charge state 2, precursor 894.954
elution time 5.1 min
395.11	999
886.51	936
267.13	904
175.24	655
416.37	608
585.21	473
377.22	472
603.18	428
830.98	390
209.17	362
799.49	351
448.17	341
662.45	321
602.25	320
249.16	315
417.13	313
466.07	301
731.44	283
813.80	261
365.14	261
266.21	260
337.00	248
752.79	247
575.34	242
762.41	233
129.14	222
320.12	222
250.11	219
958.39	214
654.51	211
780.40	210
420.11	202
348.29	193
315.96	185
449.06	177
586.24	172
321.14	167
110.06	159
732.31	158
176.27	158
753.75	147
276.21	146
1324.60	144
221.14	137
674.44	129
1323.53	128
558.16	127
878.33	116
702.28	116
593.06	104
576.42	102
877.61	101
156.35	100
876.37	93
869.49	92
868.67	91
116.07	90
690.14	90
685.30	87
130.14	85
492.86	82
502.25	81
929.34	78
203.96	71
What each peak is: y1 +R (175.24), y3 +IK (416.37), y5 +AD (602.25), y6 +E (731.44), y8 +NL (958.39), y11 +HVE (1323.53), y11^2 (662.45), b2 +EH (267.13), b3 +Q (395.11), b4 +A (466.07), b5 +H (603.18), b6 +V (702.28), b2-H2O (249.16), b3-H2O (377.22), b4-H2O (448.17), b6-NH3 (685.30), a5 (575.34), imm(H) (110.06), y6+i (732.31)
Putative peptide: EHQAHVENLEADIKR
Conf.: 99%
Modifications: none; Molecular formula: C75H121N25O26; Calculated mass: 1787.8915 Da; Intensity explained: 44%; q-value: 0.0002

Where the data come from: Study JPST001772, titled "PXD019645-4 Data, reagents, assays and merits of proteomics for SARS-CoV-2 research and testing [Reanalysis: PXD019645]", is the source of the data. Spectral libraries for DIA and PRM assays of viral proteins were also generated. Digest: trypsin. MS/MS acquired on Orbitrap Fusion Lumos. Fragments were measured at unit resolution, so match them within 0.5 m/z.